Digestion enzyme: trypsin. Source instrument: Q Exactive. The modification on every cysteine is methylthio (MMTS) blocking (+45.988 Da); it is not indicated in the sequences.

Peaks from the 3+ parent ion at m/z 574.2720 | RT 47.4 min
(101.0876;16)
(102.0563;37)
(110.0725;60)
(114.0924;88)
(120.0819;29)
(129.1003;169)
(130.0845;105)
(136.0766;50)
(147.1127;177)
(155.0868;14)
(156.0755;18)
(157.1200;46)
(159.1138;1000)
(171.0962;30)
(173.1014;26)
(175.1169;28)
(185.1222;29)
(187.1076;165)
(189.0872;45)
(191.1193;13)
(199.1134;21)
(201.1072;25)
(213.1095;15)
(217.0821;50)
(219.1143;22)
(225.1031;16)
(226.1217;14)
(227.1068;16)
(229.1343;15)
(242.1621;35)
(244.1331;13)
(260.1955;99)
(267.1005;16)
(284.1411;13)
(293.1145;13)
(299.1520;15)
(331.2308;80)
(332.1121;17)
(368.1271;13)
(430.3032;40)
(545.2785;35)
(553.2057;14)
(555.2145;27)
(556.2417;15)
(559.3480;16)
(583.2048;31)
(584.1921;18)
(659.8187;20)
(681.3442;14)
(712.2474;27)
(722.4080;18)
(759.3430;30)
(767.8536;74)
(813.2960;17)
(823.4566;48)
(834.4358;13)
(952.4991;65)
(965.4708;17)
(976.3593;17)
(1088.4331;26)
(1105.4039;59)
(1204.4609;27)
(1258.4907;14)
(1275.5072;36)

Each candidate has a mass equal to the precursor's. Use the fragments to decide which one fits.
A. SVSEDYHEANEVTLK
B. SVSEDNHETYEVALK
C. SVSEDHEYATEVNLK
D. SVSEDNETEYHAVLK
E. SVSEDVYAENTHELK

Option B.

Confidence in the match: 99%
Peaks accounted for: 159.1138 = a2, 147.1127 = y1, 187.1076 = b2, 130.0845 = y1-NH3, 260.1955 = y2, 331.2308 = y3, 767.8536 = y13^2, 952.4991 = y8, 110.0725 = imm(H), 217.0821 = SE internal, 136.0766 = imm(Y), 823.4566 = y7, 189.0872 = SE-CO internal, 430.3032 = y4, 102.0563 = imm(E), 545.2785 = y9^2, 759.3430 = y13-NH3^2, 659.8187 = y11^2, 722.4080 = y6, 559.3480 = y5, 293.1145 = YE internal